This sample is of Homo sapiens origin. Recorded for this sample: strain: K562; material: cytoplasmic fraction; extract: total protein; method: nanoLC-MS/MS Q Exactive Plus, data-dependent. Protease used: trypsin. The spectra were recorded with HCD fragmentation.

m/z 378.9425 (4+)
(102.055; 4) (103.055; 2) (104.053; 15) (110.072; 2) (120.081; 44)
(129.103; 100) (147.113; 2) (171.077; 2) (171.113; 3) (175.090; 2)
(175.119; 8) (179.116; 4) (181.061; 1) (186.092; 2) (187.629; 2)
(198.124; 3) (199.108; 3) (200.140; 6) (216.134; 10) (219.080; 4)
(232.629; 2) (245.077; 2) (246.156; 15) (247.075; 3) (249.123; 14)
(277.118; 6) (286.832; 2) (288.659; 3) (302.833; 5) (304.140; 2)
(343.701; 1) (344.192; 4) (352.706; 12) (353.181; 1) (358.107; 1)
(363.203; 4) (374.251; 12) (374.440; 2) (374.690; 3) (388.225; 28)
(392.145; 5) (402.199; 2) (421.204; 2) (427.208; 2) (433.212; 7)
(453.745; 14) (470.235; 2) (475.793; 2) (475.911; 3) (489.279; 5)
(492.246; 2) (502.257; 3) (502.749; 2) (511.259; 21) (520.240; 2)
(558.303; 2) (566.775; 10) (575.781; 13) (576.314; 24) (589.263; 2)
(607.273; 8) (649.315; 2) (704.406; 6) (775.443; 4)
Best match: SKFEDMAKSDKAR
Est. probability: 99%
Other possibilities: none found
Mods: none
Theoretical neutral mass: 1511.7402 Da
Precursor mass error: +0.4 ppm
Share of listed intensity explained: 73%
Bonds covered: 12 of 12
Protein: High mobility group protein B2 (HMGB2, P26583)
Position in protein: 58-70
Peak annotations: 175.119 = y1; 246.156 = y2; 374.251 = y3; 187.629 = y3++; 489.279 = y4; 576.314 = y5; 288.659 = y5++; 704.406 = y6; 352.706 = y6++; 775.443 = y7; 388.225 = y7++; 453.745 = y8++; 302.833 = y8+++; 511.259 = y9++; 575.781 = y10++; 649.315 = y11++; 433.212 = y11+++; 475.911 = y12+++; 216.134 = b2; 363.203 = b3; 492.246 = b4; 607.273 = b5; 304.140 = b5++; 179.116 = y3-NH3++; 558.303 = y5-H2O; 343.701 = y6-H2O++; 344.192 = y6-NH3++; 502.257 = y9-H2O++; 502.749 = y9-NH3++; 566.775 = y10-H2O++; 198.124 = b2-H2O; 199.108 = b2-NH3; 589.263 = b5-H2O; 374.440 = precursor-H2O++++; 374.690 = precursor-NH3++++; 200.140 = AK internal; 219.080 = DM-CO internal; 245.077 = ED internal; 247.075 = DM internal; 249.123 = FE-CO internal; 277.118 = FE internal; 392.145 = FED internal; 402.199 = AKSD internal; 520.240 = KFED internal; 102.055 = immonium E; 104.053 = immonium M; 120.081 = immonium F